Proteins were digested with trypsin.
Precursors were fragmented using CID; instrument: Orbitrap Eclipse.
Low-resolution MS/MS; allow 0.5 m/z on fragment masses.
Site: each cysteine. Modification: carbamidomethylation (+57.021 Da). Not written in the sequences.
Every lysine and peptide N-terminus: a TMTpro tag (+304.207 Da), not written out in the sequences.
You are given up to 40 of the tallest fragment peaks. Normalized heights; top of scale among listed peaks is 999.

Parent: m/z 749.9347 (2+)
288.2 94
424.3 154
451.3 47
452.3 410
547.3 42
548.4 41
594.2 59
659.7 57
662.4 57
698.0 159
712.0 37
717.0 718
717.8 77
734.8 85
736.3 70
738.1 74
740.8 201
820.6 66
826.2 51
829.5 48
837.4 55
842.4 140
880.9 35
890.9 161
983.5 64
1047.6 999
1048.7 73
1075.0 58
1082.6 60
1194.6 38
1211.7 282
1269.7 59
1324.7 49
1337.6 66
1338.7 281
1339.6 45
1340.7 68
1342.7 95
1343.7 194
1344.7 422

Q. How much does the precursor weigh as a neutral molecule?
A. Taking the proton mass 1.00728 off the m/z and then multiplying by 2 gives 1497.855 Da.

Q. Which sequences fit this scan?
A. FPLTGYVELR
Estimated probability: 99%

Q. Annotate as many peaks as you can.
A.
* 288.2 = y2
* 424.3 = a1
* 452.3 = b1
* 662.4 = b3
* 736.3 = y6
* 740.8 = precursor-18(2+)
* 820.6 = b5
* 837.4 = y7
* 983.5 = b6
* 1047.6 = y9
* 1048.7 = y9 isotope
* 1082.6 = b7
* 1194.6 = b8-17
* 1211.7 = b8
* 1324.7 = b9